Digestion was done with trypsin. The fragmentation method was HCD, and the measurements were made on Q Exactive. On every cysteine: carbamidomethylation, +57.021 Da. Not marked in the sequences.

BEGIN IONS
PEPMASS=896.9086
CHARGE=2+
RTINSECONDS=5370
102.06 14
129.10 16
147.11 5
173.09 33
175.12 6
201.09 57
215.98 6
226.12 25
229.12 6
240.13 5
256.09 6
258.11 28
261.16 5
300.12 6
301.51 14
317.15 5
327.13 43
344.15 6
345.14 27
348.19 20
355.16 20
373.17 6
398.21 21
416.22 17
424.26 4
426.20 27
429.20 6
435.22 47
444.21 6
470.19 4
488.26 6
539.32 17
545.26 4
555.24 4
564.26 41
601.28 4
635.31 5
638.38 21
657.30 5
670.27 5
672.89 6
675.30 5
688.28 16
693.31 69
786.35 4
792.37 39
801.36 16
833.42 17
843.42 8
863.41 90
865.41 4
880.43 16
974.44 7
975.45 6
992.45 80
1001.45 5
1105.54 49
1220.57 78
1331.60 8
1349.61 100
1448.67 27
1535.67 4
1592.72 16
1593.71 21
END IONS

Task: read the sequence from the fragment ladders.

The uncharged mass of the precursor at m/z 896.9086 (2+) is 1791.803 Da.

y ions: C-terminus first, starting mass water plus a proton (19.018):
y1 147.11: +128.09 = K
y2 261.16: +114.05 = N
y3 348.19: +87.03 = S
y4 435.22: +87.03 = S
y5 564.26: +129.04 = E
y6 693.31: +129.05 = E
y7 792.37: +99.06 = V
y8 863.41: +71.04 = A
y9 992.45: +129.04 = E
y10 1105.54: +113.09 = L/I
y11 1220.57: +115.03 = D
y12 1349.61: +129.04 = E
y13 1448.67: +99.06 = V
y15 1592.72: +144.05 = possibly G + S
Delta (MH+ - last y): 200.09 = possibly A + E

b ions in order from the N-terminus, measured from a proton (1.007):
b2 201.09: +200.08 = possibly A + E
b3 258.11: +57.02 = G
b4 345.14: +87.03 = S
b5 444.21: +99.07 = V
b7 688.28: +244.07 = possibly D + E, or M(+15.99) + P
b8 801.36: +113.08 = L/I
b10 1001.45: +200.09 = possibly A + E

Sequence with mass gaps: (200.08 Da)GSVEDLEAVEESSNK. Each L may be isoleucine.

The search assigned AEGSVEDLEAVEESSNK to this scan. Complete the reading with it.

- AE: calculated 200.080, observed 200.08
Whole peptide: calculated 1791.801 Da, measured 1791.803.

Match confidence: firm, 99%
Identified fragments: 102.06 [Imm-E], 129.10 [y1-H2O], 147.11 [y1], 173.09 [a2], 201.09 [b2], 229.12 [int(VE)], 258.11 [b3], 261.16 [y2], 317.15 [a4], 327.13 [b4-H2O], 344.15 [int(VED)], 345.14 [b4], 348.19 [y3], 373.17 [int(EGSV)], 416.22 [a5], 426.20 [b5-H2O], 429.20 [int(DLEA)], 435.22 [y4], 444.21 [b5], 555.24 [b6-H2O], 564.26 [y5], 670.27 [b7-H2O], 675.30 [y12++], 688.28 [b7], 693.31 [y6], 792.37 [y7], 801.36 [b8], 863.41 [y8], 974.44 [y9-H2O], 992.45 [y9], 1001.45 [b10], 1105.54 [y10], 1220.57 [y11], 1331.60 [y12-H2O], 1349.61 [y12], 1448.67 [y13], 1592.72 [y15], 1593.71 [y15 M+1]